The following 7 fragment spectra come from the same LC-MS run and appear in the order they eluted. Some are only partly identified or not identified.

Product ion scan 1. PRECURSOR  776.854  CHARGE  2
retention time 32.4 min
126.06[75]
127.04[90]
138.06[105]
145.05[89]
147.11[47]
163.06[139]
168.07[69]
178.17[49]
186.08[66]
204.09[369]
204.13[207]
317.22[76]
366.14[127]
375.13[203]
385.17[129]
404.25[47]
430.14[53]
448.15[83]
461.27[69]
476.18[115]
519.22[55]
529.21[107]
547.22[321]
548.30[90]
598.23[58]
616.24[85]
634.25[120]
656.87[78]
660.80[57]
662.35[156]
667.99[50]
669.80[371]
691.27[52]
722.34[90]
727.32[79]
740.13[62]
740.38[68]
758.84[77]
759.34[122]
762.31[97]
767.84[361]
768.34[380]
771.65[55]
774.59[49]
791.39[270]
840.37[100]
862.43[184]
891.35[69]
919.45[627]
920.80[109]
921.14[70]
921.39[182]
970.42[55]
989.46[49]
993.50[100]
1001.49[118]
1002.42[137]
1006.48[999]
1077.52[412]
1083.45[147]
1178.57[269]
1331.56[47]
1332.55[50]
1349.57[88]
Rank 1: VDC(+57.02)TASGAENSGSLGK - almost certain
Chemical formula: C60H101N19O27S
Backbone bonds with an ion: 15 of 15
Observed mass: 1551.693 Da
Fragment matches: y(1) at 147.11, y(2) at 204.13, y(3) at 317.22, b(3) at 375.13, y(4) at 404.25, int. DC(+57.02)TA at 448.15, y(5) at 461.27, b(4) at 476.18, a(5) at 519.22, b(5)-H2O at 529.21, b(5) at 547.22, y(6) at 548.30, b(6)-H2O at 616.24, b(6) at 634.25, y(14)-H2O++ at 660.80, y(7) at 662.35, y(14)++ at 669.80, b(7) at 691.27, y(15)++ at 727.32, b(8) at 762.31, parent-H2O++ at 767.84, parent-H2O++ isotope at 768.34, y(8) at 791.39, y(9) at 862.43, b(9) at 891.35, y(10) at 919.45, y(11)-NH3 at 989.46, y(11) at 1006.48, y(12) at 1077.52, y(13) at 1178.57, b(14)-H2O at 1331.56, b(14)-H2O isotope at 1332.55, b(14) at 1349.57

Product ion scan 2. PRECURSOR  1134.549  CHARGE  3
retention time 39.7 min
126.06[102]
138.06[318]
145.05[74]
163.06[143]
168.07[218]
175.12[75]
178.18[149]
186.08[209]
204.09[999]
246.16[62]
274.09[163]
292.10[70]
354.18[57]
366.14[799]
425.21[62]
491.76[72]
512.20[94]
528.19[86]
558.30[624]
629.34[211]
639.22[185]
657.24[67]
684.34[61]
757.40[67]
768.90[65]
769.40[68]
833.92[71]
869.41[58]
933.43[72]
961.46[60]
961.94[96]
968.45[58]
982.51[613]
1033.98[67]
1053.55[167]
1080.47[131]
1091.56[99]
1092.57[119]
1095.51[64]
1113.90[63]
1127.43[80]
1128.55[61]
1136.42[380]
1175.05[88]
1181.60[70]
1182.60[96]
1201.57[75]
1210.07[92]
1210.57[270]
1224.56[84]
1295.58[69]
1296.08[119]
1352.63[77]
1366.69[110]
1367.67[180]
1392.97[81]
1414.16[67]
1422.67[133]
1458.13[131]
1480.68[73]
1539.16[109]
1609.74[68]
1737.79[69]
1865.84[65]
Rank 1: QDLQSSPLLNSSIPGPSPNTSVSEM(+15.99)KSASGQNK - about even
Observed mass: 3400.625 Da
Fragment matches: y(19)++ at 961.46, b(9) at 982.51, y(10) at 1095.51, parent-H2O+++ at 1128.55, y(24)-H2O++ at 1201.57, y(24)++ at 1210.57, b(13)-NH3 at 1366.69

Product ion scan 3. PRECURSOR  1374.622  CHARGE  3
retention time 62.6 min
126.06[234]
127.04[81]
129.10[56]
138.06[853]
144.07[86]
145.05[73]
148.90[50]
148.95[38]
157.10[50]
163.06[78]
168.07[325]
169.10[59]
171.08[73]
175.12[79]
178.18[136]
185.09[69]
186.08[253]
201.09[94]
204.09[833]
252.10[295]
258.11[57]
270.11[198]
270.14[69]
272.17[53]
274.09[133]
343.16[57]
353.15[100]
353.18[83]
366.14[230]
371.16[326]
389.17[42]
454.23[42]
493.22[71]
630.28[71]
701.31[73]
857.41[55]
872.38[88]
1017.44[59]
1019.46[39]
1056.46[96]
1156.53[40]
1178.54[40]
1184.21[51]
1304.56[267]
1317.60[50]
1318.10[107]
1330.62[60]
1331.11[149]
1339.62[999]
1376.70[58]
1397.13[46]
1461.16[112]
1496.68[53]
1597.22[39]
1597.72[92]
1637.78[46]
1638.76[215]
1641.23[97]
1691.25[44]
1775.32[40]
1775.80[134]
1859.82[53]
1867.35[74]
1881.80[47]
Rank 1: (+42.01)-ASSTPSPATSSNAGADPNTTNLRPTTYDTWC(+57.02)GVAHGC(+57.02)TR - highly likely
Chemical formula: C169H261N53O64S2
Backbone bonds with an ion: 17 of 38
Observed mass: 4120.844 Da
Fragment matches: y(1) at 175.12, b(2) at 201.09, b(3)-H2O at 270.11, int. PAT at 270.14, int. PSPA at 353.18, b(4)-H2O at 371.16, b(4) at 389.17, int. PSPAT at 454.23, y(4) at 493.22, y(5) at 630.28, y(6) at 701.31, y(8) at 857.41, y(9) at 1017.44, y(17)++ at 1019.46, y(11) at 1304.56, y(23)-H2O++ at 1330.62, y(23)-NH3++ at 1331.11, y(23)++ at 1339.62, y(24)++ at 1397.13, y(26)++ at 1461.16, y(27)++ at 1496.68, y(29)++ at 1597.22, y(29)++ isotope at 1597.72, y(31)++ at 1691.25, y(35)++ at 1867.35, y(16) at 1881.80

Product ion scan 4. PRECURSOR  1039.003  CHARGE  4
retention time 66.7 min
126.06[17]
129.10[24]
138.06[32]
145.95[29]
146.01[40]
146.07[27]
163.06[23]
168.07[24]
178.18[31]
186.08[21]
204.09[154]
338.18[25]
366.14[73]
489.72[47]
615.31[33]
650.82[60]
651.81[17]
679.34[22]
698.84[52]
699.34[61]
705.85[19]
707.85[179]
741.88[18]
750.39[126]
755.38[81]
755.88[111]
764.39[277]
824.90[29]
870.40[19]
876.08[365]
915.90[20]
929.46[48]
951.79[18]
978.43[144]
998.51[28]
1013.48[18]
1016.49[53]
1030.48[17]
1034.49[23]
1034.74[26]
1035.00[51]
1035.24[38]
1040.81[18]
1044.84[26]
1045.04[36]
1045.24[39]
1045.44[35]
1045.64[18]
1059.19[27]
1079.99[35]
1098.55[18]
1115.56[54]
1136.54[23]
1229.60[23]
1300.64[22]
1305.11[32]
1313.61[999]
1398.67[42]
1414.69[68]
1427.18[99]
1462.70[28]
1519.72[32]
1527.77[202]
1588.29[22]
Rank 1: VKEENSEISVNAGGIPEQIQSLSVHDSQAQPNANEDYR - highly likely
Chemical formula: C173H274N52O67
Backbone bonds with an ion: 13 of 37
Observed mass: 4151.983 Da
Fragment matches: y(2) at 338.18, y(8)++ at 489.72, b(11)++ at 615.31, b(12)++ at 650.82, b(13)++ at 679.34, b(14)-H2O++ at 698.84, b(14)-NH3++ at 699.34, b(14)++ at 707.85, b(15)-H2O++ at 755.38, b(15)-NH3++ at 755.88, b(15)++ at 764.39, y(23)+++ at 876.08, y(16)++ at 915.90, b(8) at 929.46, y(26)+++ at 951.79, y(8) at 978.43, y(28)+++ at 1013.48, b(9) at 1016.49, parent-NH3++++ at 1034.74, parent-NH3++++ isotope at 1035.00, parent-NH3++++ 2nd isotope at 1035.24, b(30)+++ at 1059.19, y(19)++ at 1079.99, b(10) at 1115.56, y(20)++ at 1136.54, b(11) at 1229.60, b(12) at 1300.64, y(23)-NH3++ at 1305.11, y(23)++ at 1313.61, y(25)++ at 1398.67, b(14) at 1414.69, y(26)++ at 1427.18, y(27)++ at 1462.70, y(28)++ at 1519.72, b(15) at 1527.77, b(30)++ at 1588.29

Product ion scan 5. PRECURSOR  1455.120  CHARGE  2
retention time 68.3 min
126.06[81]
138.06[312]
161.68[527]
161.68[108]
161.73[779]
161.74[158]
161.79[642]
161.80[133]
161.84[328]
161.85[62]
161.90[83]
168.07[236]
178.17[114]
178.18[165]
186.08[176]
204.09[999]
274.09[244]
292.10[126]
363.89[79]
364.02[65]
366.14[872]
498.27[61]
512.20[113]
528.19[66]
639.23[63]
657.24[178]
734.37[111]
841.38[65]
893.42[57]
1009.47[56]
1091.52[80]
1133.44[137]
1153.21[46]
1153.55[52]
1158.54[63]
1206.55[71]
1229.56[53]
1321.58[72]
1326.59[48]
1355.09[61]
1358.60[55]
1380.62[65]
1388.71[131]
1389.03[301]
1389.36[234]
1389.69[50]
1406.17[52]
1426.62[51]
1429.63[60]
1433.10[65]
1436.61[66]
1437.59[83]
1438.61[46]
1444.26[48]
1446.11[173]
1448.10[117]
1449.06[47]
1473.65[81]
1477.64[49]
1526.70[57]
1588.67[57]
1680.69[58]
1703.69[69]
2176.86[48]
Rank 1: AEAEKAEEELEEDDDDELDETLSER - highly likely
Chemical formula: C116H181N29O58
Backbone bonds with an ion: 8 of 24
Observed mass: 2908.225 Da
Fragment matches: y(6) at 734.37, y(9) at 1091.52, y(10) at 1206.55, b(11) at 1229.56, y(11) at 1321.58, y(23)++ at 1355.09, b(12) at 1358.60, y(12) at 1436.61, parent-H2O++ at 1446.11, b(13) at 1473.65, b(14) at 1588.67, y(14) at 1680.69, b(15) at 1703.69

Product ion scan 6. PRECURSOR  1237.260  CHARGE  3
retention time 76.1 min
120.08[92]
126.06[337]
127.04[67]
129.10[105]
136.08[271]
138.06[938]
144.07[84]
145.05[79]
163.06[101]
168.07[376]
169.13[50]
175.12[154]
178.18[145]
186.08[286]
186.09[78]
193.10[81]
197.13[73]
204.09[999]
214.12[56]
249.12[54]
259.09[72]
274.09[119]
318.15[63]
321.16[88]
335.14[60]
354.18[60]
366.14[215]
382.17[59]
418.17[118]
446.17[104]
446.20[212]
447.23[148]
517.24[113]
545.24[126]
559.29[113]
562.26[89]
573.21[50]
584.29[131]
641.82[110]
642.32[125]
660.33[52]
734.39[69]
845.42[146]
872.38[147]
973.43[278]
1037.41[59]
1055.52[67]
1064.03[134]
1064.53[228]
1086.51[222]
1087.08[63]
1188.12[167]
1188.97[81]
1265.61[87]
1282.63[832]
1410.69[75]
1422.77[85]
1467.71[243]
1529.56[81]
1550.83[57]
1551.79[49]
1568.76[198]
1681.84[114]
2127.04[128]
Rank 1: GAGYNVGQSVTFEC(+57.02)LPGYQLTGQPVLTC(+57.02)QHGTNR - highly likely
Chemical formula: C159H245N47O52S2
Backbone bonds with an ion: 14 of 33
Observed mass: 3708.758 Da
Fragment matches: imm F at 120.08, imm Y at 136.08, y(1) at 175.12, b(3) at 186.09, int. PGY at 318.15, int. GYN at 335.14, b(5)-NH3 at 446.17, int. PGYQ at 446.20, y(4) at 447.23, b(6)-NH3 at 545.24, int. PGYQL at 559.29, b(6) at 562.26, y(5) at 584.29, y(11)++ at 641.82, y(11)++ isotope at 642.32, int. PGYQLT at 660.33, y(7) at 872.38, y(8) at 973.43, y(19)++ at 1064.03, y(19)++ isotope at 1064.53, y(9) at 1086.51, y(11)-NH3 at 1265.61, y(11) at 1282.63, y(12) at 1410.69, y(13) at 1467.71, y(14) at 1568.76, y(15) at 1681.84, y(19) at 2127.04

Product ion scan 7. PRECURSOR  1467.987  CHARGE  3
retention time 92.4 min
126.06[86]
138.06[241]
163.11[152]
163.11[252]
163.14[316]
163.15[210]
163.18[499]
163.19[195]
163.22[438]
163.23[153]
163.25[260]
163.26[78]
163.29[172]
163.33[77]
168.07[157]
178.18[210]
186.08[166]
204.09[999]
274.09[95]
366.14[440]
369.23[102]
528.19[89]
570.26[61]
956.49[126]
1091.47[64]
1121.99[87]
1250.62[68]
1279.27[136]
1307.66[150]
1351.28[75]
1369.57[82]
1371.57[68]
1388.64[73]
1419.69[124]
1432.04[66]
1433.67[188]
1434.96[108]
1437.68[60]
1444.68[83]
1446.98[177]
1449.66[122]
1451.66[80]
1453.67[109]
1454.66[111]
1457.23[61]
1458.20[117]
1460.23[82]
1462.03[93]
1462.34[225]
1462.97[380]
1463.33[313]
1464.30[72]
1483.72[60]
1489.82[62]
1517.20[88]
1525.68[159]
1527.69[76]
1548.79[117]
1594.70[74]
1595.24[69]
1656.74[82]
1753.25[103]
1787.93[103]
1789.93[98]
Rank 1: SQNVSMESEVYDTPENIVHGSGSQLFDHVAEC(+57.02)LGDFM(+15.99)EK - about even
Observed mass: 4400.939 Da
Fragment matches: y(4) at 570.26, b(10) at 1091.47, y(20)++ at 1121.99, b(12) at 1369.57, y(27)++ at 1517.20

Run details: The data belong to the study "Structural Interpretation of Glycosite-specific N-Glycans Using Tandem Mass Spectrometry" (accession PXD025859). The sample: organism: Mus musculus; material: brain; treatment: untreated; extract: MAX glycopeptide enrichment. The protease here was trypsin. The instrument in this experiment was Orbitrap Fusion Lumos; ions were fragmented by HCD.